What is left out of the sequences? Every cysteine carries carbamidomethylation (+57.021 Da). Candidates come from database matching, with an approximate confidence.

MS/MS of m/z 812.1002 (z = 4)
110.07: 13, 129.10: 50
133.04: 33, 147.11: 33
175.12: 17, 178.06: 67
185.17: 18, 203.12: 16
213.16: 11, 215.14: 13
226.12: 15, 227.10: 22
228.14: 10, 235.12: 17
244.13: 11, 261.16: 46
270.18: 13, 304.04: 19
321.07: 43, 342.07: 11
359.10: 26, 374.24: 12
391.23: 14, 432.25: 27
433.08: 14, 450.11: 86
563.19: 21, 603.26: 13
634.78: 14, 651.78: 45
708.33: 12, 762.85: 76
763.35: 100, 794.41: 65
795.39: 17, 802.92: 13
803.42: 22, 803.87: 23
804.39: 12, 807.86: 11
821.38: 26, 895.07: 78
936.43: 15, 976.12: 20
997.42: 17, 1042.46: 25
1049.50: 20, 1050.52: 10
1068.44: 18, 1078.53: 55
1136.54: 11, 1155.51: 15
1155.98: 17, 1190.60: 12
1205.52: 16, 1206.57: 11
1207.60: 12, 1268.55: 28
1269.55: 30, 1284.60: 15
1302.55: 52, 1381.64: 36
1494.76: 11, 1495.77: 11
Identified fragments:
* 450.11 = b3
* 895.07 = y23 3+
* 1302.55 = y11
* 129.10 = y1-H2O
* 261.16 = y2
* 651.78 = y11 2+
* 321.07 = b2
* 147.11 = y1
* 133.04 = a1
* 821.38 = y14 2+
* 563.19 = b4
* 1068.44 = y9
* 997.42 = y8
* 1205.52 = y10
* 110.07 = imm(H)
* 603.26 = y10 2+
* 374.24 = y3
* 708.33 = y12 2+
* 807.86 = p-NH3 4+
* 244.13 = y2-NH3
Best match: CCELPALRDEEACPELPHACSCSEINK, 90%
PTMs: only the fixed ones
Molecular formula: C130H209N39O48S5
Calculated monoisotopic mass: 3244.3716 Da
Mass error: +0.0 ppm
Explained intensity: 38%
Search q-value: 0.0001
Source protein: Collagen alpha-1(XIV) chain (COL14A1, E1BA17)
Order not shown by the fragments: P5-C13, P14-E15, C20-E24

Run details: The sample was sourced from Bos taurus. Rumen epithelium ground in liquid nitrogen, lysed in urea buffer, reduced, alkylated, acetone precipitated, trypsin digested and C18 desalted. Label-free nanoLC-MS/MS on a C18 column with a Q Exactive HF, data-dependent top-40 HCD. Recorded for this sample: strain: Holstein; material: rumen epithelium. Proteins were subjected to digestion with trypsin. Spectra from Q Exactive HF, fragmentation method HCD.